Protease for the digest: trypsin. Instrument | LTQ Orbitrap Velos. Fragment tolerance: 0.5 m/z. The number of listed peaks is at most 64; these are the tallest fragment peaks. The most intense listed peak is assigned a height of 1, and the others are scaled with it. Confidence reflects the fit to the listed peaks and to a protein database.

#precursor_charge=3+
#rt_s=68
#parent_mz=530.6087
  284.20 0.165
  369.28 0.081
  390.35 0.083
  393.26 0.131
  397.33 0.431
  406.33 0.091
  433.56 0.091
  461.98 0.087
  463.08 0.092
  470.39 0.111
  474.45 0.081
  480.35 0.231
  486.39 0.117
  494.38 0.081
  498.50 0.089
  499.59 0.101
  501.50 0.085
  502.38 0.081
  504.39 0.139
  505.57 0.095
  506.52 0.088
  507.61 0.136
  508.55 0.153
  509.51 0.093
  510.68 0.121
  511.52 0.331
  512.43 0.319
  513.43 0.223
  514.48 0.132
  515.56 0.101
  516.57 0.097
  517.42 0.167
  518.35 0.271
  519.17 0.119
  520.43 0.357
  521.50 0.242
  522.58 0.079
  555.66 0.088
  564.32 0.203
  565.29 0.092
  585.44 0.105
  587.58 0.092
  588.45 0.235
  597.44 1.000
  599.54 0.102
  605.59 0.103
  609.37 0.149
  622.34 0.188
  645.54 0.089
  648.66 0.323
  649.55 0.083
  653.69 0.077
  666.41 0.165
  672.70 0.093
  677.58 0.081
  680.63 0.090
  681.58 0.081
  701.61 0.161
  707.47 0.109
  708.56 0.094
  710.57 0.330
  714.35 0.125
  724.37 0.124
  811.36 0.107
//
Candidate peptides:
1. AVLLPGDLSDESFAR 75%
2. AVLIPGDLSDESFAR 25%
Fragment assignments (best match): 393.26 -> y3; 480.35 -> y4; 609.37 -> y5; 724.37 -> y6; 811.36 -> y7; 406.33 -> y7(2+); 520.43 -> y9(2+); 597.44 -> y11(2+); 653.69 -> y12(2+); 710.57 -> y13(2+); 284.20 -> b3; 397.33 -> b4; 494.38 -> b5; 666.41 -> b7; 390.35 -> b8(2+); 599.54 -> b12(2+)